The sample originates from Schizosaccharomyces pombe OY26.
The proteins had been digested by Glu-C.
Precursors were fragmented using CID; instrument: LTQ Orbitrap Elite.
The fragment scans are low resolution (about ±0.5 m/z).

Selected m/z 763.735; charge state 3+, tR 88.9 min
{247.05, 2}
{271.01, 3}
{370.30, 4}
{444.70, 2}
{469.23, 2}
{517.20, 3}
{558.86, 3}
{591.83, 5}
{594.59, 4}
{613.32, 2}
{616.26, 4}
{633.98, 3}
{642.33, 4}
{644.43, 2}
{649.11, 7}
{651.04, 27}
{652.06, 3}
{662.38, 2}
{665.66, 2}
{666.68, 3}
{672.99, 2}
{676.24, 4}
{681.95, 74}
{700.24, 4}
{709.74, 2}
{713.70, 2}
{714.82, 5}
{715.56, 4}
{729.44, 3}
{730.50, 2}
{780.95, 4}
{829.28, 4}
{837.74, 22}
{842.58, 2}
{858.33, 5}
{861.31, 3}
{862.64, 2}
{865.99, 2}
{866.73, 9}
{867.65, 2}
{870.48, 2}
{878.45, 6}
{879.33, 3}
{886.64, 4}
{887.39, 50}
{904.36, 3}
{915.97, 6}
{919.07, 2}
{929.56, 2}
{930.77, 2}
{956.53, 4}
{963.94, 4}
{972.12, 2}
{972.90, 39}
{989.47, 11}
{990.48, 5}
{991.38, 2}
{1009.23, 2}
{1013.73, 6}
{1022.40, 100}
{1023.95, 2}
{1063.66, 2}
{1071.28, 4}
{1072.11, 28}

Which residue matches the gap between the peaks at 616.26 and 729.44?
The spacing of 113.18 matches leucine or isoleucine (L/I), whose residue mass is 113.08.

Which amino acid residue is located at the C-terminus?
Glutamate, E.

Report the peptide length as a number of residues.
20 residues long.

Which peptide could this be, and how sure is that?
NQEKISNNKMLPYLVGNVVE [99%]

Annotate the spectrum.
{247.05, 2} y(2)
{271.01, 3} ?
{370.30, 4} ?
{444.70, 2} ?
{469.23, 2} ?
{517.20, 3} y(5)
{558.86, 3} ?
{591.83, 5} ?
{594.59, 4} ?
{613.32, 2} ?
{616.26, 4} y(6)
{633.98, 3} ?
{642.33, 4} ?
{644.43, 2} ?
{649.11, 7} ?
{651.04, 27} b(11)++
{652.06, 3} ?
{662.38, 2} ?
{665.66, 2} ?
{666.68, 3} ?
{672.99, 2} ?
{676.24, 4} ?
{681.95, 74} ?
{700.24, 4} b(6)
{709.74, 2} ?
{713.70, 2} ?
{714.82, 5} ?
{715.56, 4} ?
{729.44, 3} y(7)
{730.50, 2} y(7) iso1
{780.95, 4} b(13)++
{829.28, 4} ?
{837.74, 22} b(14)++
{842.58, 2} ?
{858.33, 5} ?
{861.31, 3} ?
{862.64, 2} ?
{865.99, 2} ?
{866.73, 9} ?
{867.65, 2} ?
{870.48, 2} ?
{878.45, 6} ?
{879.33, 3} ?
{886.64, 4} ?
{887.39, 50} b(15)++
{904.36, 3} ?
{915.97, 6} ?
{919.07, 2} ?
{929.56, 2} ?
{930.77, 2} ?
{956.53, 4} ?
{963.94, 4} ?
{972.12, 2} ?
{972.90, 39} b(17)++
{989.47, 11} y(9)
{990.48, 5} y(9) iso1
{991.38, 2} ?
{1009.23, 2} ?
{1013.73, 6} ?
{1022.40, 100} b(18)++
{1023.95, 2} ?
{1063.66, 2} ?
{1071.28, 4} ?
{1072.11, 28} ?